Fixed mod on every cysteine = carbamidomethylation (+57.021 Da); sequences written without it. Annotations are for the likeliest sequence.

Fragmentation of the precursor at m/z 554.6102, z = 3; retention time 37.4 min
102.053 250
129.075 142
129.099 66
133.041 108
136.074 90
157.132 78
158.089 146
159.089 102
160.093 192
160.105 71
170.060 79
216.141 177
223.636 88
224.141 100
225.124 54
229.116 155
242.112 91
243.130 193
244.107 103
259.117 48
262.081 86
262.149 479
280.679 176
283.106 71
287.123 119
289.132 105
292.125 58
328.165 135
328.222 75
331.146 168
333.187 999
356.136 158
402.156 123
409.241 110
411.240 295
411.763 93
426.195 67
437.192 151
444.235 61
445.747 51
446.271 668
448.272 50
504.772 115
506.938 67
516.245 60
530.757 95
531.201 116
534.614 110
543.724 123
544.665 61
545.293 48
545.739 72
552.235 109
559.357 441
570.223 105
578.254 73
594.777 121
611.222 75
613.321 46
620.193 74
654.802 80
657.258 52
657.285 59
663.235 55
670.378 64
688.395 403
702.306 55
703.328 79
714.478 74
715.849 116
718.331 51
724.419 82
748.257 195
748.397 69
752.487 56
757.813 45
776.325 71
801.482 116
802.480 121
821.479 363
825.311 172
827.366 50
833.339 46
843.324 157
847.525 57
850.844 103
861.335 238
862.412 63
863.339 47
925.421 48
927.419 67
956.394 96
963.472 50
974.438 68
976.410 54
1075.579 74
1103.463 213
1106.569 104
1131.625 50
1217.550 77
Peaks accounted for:
* 262.149 = y2
* 333.187 = y3
* 446.271 = y4
* 223.636 = y4++
* 559.357 = y5
* 688.395 = y6
* 801.482 = y7
* 1131.625 = y10
* 402.156 = b5
* 531.201 = b6
* 748.257 = b8
* 861.335 = b9
* 974.438 = b10
* 1103.463 = b11
* 670.378 = y6-H2O
* 570.223 = b7-H2O
* 843.324 = b9-H2O
* 833.339 = a9
* 516.245 = internal-CLIE
* 102.053 = immonium E
* 133.041 = immonium C(cam)
* 802.480 = y7 M+1
Candidate peptides:
  GAGTDEGCLIEILASR [0.99]
Chemical formula: C68H116N20O26S
Error: -0.2 ppm
Intensity explained: 41%
Bonds covered: 9 of 15
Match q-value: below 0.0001
Source protein: Annexin A4 (ANXA4, P09525)
Location: 101-116
Taxon: Homo sapiens

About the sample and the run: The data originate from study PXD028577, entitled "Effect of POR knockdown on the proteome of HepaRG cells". The specimen is from Homo sapiens. Conditions of this sample: strain: HepaRG; material: differentiated HepaRG cells. Proteins were cut into peptides with trypsin. Source instrument: 6550 iFunnel Q-TOF LC/MS.